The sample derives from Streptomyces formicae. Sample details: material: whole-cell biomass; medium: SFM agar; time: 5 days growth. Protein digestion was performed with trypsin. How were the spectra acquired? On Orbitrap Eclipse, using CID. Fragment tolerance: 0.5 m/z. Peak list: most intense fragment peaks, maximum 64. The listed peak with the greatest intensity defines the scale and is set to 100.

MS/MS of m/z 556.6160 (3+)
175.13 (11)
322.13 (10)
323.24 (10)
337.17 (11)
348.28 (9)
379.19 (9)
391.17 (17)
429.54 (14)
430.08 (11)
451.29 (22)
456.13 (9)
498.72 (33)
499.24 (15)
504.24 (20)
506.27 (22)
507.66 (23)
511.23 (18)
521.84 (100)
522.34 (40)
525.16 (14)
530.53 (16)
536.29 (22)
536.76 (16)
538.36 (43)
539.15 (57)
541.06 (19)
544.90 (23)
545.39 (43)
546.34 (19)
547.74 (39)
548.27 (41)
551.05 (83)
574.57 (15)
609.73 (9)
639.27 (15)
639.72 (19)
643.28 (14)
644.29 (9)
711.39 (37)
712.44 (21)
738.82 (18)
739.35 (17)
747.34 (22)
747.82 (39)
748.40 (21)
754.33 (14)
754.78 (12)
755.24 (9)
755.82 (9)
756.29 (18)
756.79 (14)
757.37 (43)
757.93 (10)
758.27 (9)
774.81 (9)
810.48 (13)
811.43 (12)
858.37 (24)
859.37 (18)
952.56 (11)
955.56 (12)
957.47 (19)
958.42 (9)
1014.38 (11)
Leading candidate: (tmtpro)-SATFVTNHDTDR
How sure: 0.99
Not ruled out: none close
Monoisotopic mass: 1666.8236 Da; Precursor error: +1.6 ppm; Bond coverage: 7 of 11; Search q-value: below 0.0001; Protein: Alpha-amylase (KY5_2222, A0A291Q620); Location: 310-321; Neutral mass: 1666.826 Da; Order taken from the database: S1-F4, T10-D11
Peak identities:
175.13 y1
322.13 y5++
379.19 y6++
391.17 y3
506.27 y4
536.29 a3
639.27 b9++ or y11++
643.28 y5
711.39 b4
712.44 b4 iso1
747.82 b11++
757.37 y6
810.48 b5
858.37 y7
957.47 y8
958.42 y8 iso1